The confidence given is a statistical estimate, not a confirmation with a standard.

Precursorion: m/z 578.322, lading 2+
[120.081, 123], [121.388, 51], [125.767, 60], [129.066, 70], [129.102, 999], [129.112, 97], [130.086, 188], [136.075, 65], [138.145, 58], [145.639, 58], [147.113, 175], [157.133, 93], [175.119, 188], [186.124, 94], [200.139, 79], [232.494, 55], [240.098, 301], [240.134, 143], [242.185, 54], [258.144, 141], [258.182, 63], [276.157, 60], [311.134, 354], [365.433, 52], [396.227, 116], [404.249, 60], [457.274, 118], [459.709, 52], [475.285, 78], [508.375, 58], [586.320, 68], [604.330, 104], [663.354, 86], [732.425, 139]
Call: (pyro)-QQAIKEAKEK
Match confidence: 99%
Mods: cyclisation to pyroglutamate on the N-terminus | Formula: C50H86N14O17 | Cleavages seen: 8 of 9 | Observed mass: 1154.629 Da | Stretches of unproven order: Q1-Q2
Fragment assignments: 147.113 -> y1, 276.157 -> y2, 404.249 -> y3, 475.285 -> y4, 604.330 -> y5, 732.425 -> y6, 240.098 -> b2, 311.134 -> b3, 129.102 -> y1-H2O, 130.086 -> y1-NH3, 258.144 -> y2-H2O, 457.274 -> y4-H2O, 586.320 -> y5-H2O, 663.354 -> b6-H2O, 200.139 -> int. AK, 242.185 -> int. IK

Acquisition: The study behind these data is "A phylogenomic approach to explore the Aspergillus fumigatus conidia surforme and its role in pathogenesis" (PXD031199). Trypsin shaving of 1e9 conidia for 5 min at 37 C, filtered, acidified, dried; nanoLC (C18, 90 min gradient) on Q Exactive HF, Top15 DDA, positive mode. Sample conditions: material: conidial surface peptides (trypsin shaving); medium: potato dextrose agar. Enzyme: trypsin. Instrument: Q Exactive HF.